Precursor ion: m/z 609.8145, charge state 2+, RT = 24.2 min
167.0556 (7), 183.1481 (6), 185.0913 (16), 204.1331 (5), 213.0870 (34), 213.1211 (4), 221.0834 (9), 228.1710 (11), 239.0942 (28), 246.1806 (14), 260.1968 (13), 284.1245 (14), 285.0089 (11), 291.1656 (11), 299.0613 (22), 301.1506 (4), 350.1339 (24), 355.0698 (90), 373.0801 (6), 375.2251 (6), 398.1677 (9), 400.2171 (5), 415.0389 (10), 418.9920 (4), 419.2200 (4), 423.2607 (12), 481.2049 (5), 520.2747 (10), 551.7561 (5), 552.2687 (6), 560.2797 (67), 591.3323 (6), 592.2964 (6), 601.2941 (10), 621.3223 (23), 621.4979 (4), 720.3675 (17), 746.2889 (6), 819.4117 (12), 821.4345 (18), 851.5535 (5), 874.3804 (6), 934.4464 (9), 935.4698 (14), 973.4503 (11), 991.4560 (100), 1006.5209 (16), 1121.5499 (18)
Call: VKGDVSEEEVK
Confidence: 99%
Precursor mass error: +0.4 ppm
Share of listed intensity explained: 33%
Bonds covered: 6 of 10
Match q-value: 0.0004
Source protein: OsmC family peroxiredoxin (aq_1515, O67481)
Location: 96-106
Order taken from the database: V5-E8, V10-K11
Fragment matches:
b2: 228.1710
y2: 246.1806
int(KGD): 301.1506
y3: 375.2251
b4: 400.2171
y10^2+: 560.2797
parent-NH3^2+: 601.2941
y7: 819.4117
y8: 934.4464
b9: 973.4503
y9: 991.4560

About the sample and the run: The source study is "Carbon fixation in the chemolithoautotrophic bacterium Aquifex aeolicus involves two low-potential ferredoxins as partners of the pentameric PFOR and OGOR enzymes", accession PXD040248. The biological material was derived from Aquifex aeolicus. Experimental condition: strain: VF5; material: cells; medium: SME mineral medium with thiosulfate under H2/CO2; time: late exponential phase; extract: total protein extract (5% SDS), S-Trap digestion. The protease used was trypsin. Acquired on Q Exactive with HCD.